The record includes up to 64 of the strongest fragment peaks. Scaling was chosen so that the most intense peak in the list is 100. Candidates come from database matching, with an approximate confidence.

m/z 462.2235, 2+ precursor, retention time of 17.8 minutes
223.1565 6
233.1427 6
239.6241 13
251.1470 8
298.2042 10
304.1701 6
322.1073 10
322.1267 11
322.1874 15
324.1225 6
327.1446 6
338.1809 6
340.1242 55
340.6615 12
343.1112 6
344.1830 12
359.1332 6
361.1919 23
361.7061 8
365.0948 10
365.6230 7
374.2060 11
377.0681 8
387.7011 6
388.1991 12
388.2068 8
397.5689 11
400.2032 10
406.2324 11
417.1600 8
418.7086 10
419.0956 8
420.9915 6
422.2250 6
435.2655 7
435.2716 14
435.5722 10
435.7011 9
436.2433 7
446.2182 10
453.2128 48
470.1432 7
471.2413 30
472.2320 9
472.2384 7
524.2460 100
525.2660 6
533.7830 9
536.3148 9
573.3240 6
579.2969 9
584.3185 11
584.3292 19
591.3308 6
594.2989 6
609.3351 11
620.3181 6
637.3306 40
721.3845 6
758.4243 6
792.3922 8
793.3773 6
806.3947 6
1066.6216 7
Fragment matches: 524.2460 (b5); 340.1242 (b3); 453.2128 (b4); 637.3306 (b6); 471.2413 (y4); 361.1919 (y6(2+)); 322.1874 (internal HLA); 435.2716 (internal HLAL); 609.3351 (a6); 584.3185 (y5); 400.2032 (y3); 418.7086 (y7(2+)); 387.7011 (b7(2+)); 721.3845 (y6)
Best hit: SDHLALHM (99%)
Modifications: none
Molecular formula: C39H62N12O12S
Share of listed intensity explained: 48%
Cleavages seen: 7 of 7
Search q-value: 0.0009
Stretches of unproven order: none

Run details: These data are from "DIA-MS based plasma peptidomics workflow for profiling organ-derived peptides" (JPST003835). Sample organism: Mus musculus. Conditions of this sample: material: plasma; extract: endogenous peptide extract. There was no protease digestion in this experiment. Mass spectrometer used: timsTOF HT.